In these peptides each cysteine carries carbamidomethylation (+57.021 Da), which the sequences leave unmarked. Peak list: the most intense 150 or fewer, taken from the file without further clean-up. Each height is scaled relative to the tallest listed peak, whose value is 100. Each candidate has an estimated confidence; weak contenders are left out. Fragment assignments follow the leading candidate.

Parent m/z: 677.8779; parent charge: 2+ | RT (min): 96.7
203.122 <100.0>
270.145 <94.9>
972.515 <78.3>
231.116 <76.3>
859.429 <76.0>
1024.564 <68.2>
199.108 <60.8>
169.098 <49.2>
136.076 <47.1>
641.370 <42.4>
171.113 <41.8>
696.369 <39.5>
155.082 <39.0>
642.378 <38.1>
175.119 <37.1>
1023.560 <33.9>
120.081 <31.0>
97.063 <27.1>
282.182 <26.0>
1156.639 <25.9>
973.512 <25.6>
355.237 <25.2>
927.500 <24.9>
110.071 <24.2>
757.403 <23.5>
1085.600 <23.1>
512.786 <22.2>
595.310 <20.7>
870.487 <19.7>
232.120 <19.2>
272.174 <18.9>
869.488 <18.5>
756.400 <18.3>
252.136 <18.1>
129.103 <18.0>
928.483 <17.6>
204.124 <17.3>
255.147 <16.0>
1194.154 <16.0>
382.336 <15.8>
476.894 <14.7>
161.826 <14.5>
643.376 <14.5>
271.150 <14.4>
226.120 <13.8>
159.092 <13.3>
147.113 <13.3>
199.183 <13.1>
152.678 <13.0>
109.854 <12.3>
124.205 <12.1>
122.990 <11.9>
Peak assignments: 175.119 y1 +R, 696.369 y6, 859.429 y7 +Y, 972.515 y8 +L, 1085.600 y9 +I, 1156.639 y10 +A, 199.108 b2 +TP, 270.145 b3 +A, 252.136 b3-H2O, 641.370 b6-H2O, 171.113 a2, 169.098 internal PA, 282.182 internal PAI, 136.076 immonium Y, 271.150 b3 M+1, 973.512 y8 M+1
Best hit: TPAILYTYSGLR
Match probability: 99%
Mods: none; Elemental formula: C63H99N15O18; Share of listed intensity explained: 44%; Backbone bonds with an ion: 6 of 11; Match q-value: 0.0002; From protein: Cleavage and polyadenylation specificity factor subunit 7 (CPSF7, Q8N684); Taxon: Homo sapiens; Neutral mass: 1353.741 Da

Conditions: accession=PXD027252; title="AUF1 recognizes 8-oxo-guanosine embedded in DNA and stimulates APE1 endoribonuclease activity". Origin (species): Homo sapiens. The peptides come from proteins digested with trypsin. Fragmentation: HCD; instrument: Q Exactive.